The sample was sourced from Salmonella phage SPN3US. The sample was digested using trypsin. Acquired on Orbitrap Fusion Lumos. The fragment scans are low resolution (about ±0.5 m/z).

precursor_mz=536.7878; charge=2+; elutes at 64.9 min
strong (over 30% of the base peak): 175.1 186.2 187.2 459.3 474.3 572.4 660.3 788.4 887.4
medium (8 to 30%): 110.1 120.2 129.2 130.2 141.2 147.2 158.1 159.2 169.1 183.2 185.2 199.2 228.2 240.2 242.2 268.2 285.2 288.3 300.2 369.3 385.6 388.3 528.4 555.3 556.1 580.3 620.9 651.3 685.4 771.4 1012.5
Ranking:
1. ANVQWWLR (prob. 99%)
Theoretical neutral mass: 1071.5614 Da
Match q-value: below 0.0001
Species: Salmonella phage
Measured neutral mass: 1071.561 Da
Stretches of unproven order: A1-N2
Peak annotations: y4+ = 660.3, b2+ = 186.2, y5+ = 788.4, y1+ = 175.1, y6+ = 887.4, y3+ = 474.3, b2-NH3+ = 169.1, b3+ = 285.2, y2+ = 288.3, y5-NH3+ = 771.4, immonium W = 159.2, a2+ or y1-NH3+ = 158.1, b3-NH3+ = 268.2